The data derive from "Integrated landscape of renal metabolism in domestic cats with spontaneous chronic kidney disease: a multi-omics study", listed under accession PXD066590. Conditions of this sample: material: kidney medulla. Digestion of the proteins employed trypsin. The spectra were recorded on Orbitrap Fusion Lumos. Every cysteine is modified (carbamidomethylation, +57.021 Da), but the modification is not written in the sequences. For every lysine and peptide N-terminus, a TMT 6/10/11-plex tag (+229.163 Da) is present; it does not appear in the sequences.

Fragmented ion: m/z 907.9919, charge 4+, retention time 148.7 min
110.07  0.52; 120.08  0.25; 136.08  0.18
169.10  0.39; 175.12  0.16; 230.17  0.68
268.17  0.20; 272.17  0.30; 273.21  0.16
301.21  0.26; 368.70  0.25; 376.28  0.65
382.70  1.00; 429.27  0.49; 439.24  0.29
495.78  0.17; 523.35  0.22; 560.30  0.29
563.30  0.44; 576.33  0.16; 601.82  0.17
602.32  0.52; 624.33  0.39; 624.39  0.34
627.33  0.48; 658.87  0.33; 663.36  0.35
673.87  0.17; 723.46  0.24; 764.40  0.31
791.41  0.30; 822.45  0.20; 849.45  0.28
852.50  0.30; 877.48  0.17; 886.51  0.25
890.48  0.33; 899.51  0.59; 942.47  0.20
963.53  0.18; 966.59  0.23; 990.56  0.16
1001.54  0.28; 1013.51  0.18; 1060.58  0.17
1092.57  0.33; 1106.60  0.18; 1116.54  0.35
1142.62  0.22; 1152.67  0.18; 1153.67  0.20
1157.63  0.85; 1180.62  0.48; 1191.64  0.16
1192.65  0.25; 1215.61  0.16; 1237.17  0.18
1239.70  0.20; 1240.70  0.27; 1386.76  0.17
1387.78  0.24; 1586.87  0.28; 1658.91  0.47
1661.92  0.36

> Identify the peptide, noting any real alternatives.
AYYHLLEQVAPKGDEEGIPAVVIDMSGLR (99%)

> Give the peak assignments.
110.07 (imm H), 136.08 (imm Y), 175.12 (y1), 230.17 (intact tag), 268.17 (int VAP), 273.21 (a1), 301.21 (b1), 382.70 (b4(2+)), 439.24 (b5(2+)), 495.78 (b6(2+)), 560.30 (b7(2+)), 563.30 (y5), 624.33 (b8(2+)), 627.33 (b3), 673.87 (b9(2+)), 764.40 (b4), 791.41 (y7), 877.48 (b5), 890.48 (y8), 990.56 (b6), 1001.54 (y26(3+)), 1060.58 (y10), 1106.60 (y19(2+)), 1157.63 (y11), 1191.64 (y21(2+))

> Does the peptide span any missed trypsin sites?
1; cleavage was missed after K12.

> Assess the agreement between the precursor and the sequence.
Theory gives m/z 907.9917; the error is then +0.2 ppm.